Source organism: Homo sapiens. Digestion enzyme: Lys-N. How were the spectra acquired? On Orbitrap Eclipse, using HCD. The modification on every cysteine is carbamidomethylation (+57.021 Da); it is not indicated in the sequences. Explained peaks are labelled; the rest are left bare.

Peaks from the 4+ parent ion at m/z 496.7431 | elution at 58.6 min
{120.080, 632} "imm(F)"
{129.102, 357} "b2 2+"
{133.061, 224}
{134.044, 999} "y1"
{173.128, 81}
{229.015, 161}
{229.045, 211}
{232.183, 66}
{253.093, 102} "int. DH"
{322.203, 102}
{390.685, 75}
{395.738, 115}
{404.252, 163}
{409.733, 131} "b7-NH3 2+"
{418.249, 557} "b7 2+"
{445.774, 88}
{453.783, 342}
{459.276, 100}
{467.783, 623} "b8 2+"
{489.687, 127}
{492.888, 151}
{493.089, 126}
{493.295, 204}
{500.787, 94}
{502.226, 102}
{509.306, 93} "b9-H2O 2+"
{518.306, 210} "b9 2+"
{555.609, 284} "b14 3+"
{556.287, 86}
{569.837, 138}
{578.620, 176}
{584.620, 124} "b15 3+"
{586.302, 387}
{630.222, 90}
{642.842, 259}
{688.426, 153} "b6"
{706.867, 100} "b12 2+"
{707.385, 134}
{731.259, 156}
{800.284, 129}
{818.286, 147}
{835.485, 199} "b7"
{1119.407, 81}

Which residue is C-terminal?
Aspartate [D].

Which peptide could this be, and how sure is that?
  KKRGFAFVTFDDHDSVD (99%)

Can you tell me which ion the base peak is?
m/z 134.044 represents y1, namely the last residue (D), charge 1+.

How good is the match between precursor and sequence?
Compared with the calculated m/z (496.7444), the error amounts to -2.7 ppm.